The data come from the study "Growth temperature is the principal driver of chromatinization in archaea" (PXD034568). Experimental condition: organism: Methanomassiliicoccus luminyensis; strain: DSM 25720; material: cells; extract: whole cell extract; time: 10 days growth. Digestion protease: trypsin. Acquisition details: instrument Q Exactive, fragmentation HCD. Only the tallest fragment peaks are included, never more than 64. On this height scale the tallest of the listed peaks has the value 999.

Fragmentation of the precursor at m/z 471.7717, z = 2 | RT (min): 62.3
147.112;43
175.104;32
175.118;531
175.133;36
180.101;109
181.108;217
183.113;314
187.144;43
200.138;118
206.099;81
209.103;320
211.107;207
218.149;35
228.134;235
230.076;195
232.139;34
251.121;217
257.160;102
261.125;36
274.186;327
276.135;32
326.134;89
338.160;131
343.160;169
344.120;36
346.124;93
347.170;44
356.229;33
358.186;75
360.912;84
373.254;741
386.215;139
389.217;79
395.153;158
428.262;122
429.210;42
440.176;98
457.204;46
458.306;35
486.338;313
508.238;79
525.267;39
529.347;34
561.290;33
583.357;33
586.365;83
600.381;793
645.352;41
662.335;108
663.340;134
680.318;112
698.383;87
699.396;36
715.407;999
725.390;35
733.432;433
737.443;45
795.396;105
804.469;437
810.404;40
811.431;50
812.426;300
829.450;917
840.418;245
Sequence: LNDNIVVR - confident
Elemental formula: C40H71N13O13; Calculated monoisotopic mass: 941.5294 Da; Bond coverage: 7 of 7; Precursor neutral mass: 941.529 Da
What each peak is:
175.118	y1 +R
274.186	y2 +V
373.254	y3 +V
486.338	y4 +I
600.381	y5 +N
715.407	y6 +D
829.450	y7 +N
228.134	b2 +LN
343.160	b3 +D
457.204	b4 +N
257.160	y2-17
356.229	y3-17
583.357	y5-17
698.383	y6-17
812.426	y7-17
211.107	b2-17
326.134	b3-17
440.176	b4-17
200.138	a2
429.210	a4
230.076	ND internal
344.120	NDN internal